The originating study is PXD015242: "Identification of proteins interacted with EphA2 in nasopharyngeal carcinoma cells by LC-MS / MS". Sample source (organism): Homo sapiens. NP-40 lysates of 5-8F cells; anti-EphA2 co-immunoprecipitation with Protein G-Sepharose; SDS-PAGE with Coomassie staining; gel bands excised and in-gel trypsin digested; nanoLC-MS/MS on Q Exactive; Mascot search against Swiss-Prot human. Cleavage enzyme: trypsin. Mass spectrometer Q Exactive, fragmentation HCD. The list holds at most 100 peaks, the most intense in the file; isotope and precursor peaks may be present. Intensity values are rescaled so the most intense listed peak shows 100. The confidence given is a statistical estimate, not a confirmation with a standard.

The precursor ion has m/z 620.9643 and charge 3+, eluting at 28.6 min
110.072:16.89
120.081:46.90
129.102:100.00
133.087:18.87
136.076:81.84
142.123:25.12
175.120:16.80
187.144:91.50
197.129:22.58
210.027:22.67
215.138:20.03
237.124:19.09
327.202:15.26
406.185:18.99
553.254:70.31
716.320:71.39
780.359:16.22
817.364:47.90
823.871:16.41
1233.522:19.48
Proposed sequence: KTSLPTEDTATYFC(cam)AR
Conf.: probable, 90%
PTMs: carbamidomethylation on C14 | Chemical formula: C80H125N21O28S | Monoisotopic mass: 1859.8724 Da | Error: -0.7 ppm | Intensity explained: 49% | Cleavages seen: 6 of 15 | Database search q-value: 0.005 | Observed mass: 1859.871 Da | Residues the ladder does not order: K1-T6, E7-A10, C14-A15
Assignments: 136.076 = immonium Y; 716.320 = y5; 553.254 = y4; 817.364 = y6; 120.081 = immonium F; 1233.522 = y10; 406.185 = y3; 175.120 = y1